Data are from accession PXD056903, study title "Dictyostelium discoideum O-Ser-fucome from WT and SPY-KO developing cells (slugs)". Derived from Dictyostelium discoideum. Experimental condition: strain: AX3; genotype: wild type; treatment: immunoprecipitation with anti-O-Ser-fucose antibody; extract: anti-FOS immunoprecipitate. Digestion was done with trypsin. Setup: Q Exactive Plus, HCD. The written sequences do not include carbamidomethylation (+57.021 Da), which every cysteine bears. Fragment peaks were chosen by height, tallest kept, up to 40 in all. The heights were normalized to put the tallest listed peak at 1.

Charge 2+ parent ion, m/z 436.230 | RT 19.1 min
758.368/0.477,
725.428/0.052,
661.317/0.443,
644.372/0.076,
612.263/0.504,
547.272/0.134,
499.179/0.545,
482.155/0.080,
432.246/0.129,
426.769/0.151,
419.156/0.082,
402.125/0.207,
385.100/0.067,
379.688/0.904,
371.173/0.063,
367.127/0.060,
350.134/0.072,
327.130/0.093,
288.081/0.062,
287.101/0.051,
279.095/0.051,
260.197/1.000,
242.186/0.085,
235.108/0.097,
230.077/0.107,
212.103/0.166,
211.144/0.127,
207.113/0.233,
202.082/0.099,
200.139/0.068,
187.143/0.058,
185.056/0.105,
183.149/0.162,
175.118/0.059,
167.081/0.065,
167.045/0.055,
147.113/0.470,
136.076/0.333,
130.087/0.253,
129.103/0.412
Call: LPNDGDIK
Confidence: 99%
Modifications: none
Intensity explained: 79%
From protein: RCR-type E3 ubiquitin transferase (DDB_G0284853, Q54P29)
Organism: Dictyostelium discoideum
Residues the ladder does not order: G5-D6
What each peak is: [(260.197, "y2"), (379.688, "y7++"), (499.179, "int. PNDGD"), (612.263, "b6"), (758.368, "y7"), (147.113, "y1"), (661.317, "y6"), (129.103, "y1-H2O"), (130.087, "y1-NH3"), (402.125, "int. NDGD"), (212.103, "int. PN"), (183.149, "a2"), (547.272, "y5"), (432.246, "y4"), (211.144, "b2"), (230.077, "int. ND"), (202.082, "int. ND-CO"), (327.130, "int. PND"), (242.186, "y2-H2O"), (371.173, "y7-NH3++"), (288.081, "int. DGD"), (287.101, "int. NDG")]